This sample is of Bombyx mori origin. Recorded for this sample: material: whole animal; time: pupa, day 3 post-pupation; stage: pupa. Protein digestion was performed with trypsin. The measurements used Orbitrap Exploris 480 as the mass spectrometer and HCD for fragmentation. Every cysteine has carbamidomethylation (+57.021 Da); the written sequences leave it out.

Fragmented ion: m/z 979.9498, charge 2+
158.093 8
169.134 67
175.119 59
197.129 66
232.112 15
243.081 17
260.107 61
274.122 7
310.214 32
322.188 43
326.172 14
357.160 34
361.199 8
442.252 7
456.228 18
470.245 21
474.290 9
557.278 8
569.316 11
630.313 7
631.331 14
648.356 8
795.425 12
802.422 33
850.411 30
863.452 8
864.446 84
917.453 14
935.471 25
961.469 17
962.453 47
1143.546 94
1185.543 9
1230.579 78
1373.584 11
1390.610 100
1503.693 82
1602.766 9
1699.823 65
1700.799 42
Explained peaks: y1 175.119 | y2 361.199 | y6 802.422 | y7 917.453 | y9 1143.546 | y10 1230.579 | y11 1390.610 | y12 1503.693 | y13 1602.766 | y14 1699.823 | y14^2 850.411 | b2 260.107 | b3 357.160 | b4 456.228 | b5 569.316 | y1-17 158.093 | y11-17 1373.584 | a2 232.112 | int(PV-28) 169.134 | int(PV) 197.129 | int(LC) 274.122 | int(PVL) 310.214 | int(CPVL) 470.245 | int(PVLCS) 557.278
Sequence: VCPVLCSPEDQAELWR - 0.90
Modifications: only the fixed ones
Chemical formula: C84H131N23O27S2
Calculated mass: 1957.9026 Da
Matched intensity: 72%
Backbone bonds with an ion: 10 of 15
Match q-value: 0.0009
Neutral mass: 1957.885 Da
Order not shown by the fragments: V1-C2, P8-E9, Q11-L14